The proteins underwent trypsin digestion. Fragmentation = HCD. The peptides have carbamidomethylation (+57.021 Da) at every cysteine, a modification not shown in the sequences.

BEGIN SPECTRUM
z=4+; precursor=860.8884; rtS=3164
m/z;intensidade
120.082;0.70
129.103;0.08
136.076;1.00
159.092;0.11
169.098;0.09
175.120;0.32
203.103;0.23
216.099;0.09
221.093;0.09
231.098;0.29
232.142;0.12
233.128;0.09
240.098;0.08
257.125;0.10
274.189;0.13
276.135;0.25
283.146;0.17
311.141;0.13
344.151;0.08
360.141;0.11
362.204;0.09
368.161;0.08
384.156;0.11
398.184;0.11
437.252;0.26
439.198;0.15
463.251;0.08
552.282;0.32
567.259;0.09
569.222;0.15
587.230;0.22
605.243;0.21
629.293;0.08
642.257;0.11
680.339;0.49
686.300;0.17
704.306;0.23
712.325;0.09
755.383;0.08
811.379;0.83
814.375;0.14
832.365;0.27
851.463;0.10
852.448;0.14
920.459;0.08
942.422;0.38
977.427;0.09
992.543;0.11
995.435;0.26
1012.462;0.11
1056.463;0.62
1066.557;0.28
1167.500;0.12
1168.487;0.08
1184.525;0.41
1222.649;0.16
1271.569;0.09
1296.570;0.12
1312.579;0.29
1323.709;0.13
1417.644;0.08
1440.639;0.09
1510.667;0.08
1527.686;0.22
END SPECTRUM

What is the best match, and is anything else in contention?
TEESSAVQYFQFYGYLSQQQNMMQDYVR
Estimated confidence: 0.99
Next best: none close

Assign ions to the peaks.
F immonium (120.08) | Y immonium (136.08) | y1 (175.12) | a2 (203.10) | internal-SQ (216.10) | internal-YG (221.09) | b2 (231.10) | internal-QQ (257.13) | y2 (274.19) | internal-FQ (276.14) | internal-YF-CO (283.15) | internal-YF (311.14) | b3 (360.14) | internal-FYG (368.16) | internal-YGY (384.16) | y3 (437.25) | internal-QYF (439.20) | y4 (552.28) | internal-QYFQ (567.26) | b6-H2O (587.23) | b6 (605.24) | y5 (680.34) | b7-H2O (686.30) | b7 (704.31) | y6 (811.38) | b8 (832.37) | y7 (942.42) | b9-H2O (977.43) | b9 (995.44) | y16^2 (1012.46) | y8 (1056.46) | y9-NH3 (1167.50) | y9 (1184.53) | y20-NH3^2 (1296.57) | y10 (1312.58) | b12 (1417.64) | y11 (1440.64) | y12 (1527.69)

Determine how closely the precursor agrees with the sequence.
The m/z should be 860.8854 in theory, so the error is +3.5 ppm.

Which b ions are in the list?
b2, b3, b6, b7, b8, b9 and b12.